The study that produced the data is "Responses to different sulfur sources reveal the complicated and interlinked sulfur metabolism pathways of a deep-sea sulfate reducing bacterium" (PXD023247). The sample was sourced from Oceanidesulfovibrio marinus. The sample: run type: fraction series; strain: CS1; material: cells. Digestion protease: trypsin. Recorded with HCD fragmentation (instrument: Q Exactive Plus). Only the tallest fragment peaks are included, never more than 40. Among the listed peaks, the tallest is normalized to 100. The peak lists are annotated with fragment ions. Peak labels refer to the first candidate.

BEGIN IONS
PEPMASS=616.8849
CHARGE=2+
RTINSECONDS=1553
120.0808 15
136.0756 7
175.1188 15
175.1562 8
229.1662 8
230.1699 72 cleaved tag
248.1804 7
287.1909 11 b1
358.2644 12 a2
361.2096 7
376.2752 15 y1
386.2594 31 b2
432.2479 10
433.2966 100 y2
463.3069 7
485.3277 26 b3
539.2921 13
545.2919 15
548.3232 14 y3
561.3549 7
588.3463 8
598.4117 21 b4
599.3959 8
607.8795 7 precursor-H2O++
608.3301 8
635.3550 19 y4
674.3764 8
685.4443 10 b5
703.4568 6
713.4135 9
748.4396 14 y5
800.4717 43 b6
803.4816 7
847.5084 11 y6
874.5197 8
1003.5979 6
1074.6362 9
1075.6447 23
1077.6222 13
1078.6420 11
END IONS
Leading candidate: (+229.16)-GVVLSDGK(+229.16)
Assignment confidence: 99%
Not ruled out: -
Explained intensity: 63%; Bonds covered: 7 of 7; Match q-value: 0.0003; Taxon: Oceanidesulfovibrio marinus; Residues whose order the peaks leave open: none